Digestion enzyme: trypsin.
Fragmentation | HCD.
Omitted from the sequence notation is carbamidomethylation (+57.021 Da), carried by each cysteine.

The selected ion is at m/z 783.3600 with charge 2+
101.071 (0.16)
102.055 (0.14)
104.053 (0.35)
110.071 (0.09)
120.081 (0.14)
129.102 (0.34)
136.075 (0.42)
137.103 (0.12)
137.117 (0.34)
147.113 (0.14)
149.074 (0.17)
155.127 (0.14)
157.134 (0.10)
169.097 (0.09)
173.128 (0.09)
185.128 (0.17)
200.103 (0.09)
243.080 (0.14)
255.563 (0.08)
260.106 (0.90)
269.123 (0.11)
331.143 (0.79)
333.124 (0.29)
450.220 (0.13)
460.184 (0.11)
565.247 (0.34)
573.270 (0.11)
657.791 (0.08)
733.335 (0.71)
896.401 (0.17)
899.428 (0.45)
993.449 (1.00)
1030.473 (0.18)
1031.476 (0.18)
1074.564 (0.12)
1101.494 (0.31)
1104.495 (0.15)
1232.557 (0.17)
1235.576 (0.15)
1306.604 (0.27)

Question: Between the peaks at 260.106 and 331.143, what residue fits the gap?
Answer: Peak-to-peak difference 71.037; matches alanine (A), residue mass 71.037.

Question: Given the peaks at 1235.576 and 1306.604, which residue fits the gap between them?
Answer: Observed 71.028, residue mass 71.037, matched to alanine (A).

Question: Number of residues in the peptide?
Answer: It contains 14 residues.

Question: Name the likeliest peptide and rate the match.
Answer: MQALEPYPAN(deam)ESSK [almost certain]

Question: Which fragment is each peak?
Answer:
101.071 → imm. Q
102.055 → imm. E
104.053 → imm. M
129.102 → y1-H2O
136.075 → imm. Y
147.113 → y1
157.134 → int. AL-CO
169.097 → int. PA
185.128 → int. AL
200.103 → int. QA
243.080 → b2-NH3
260.106 → b2
331.143 → b3
450.220 → y4
565.247 → y5
573.270 → b5
733.335 → y7
896.401 → y8
993.449 → y9
1104.495 → y10-H2O
1235.576 → y11
1306.604 → y12

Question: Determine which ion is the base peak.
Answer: mz=993.449; ion=y9; description=the last 9 residues (PYPANESSK), charge 1+

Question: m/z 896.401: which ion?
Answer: The m/z 896.401 peak is y8, meaning the last 8 residues (YPANESSK), charge 1+.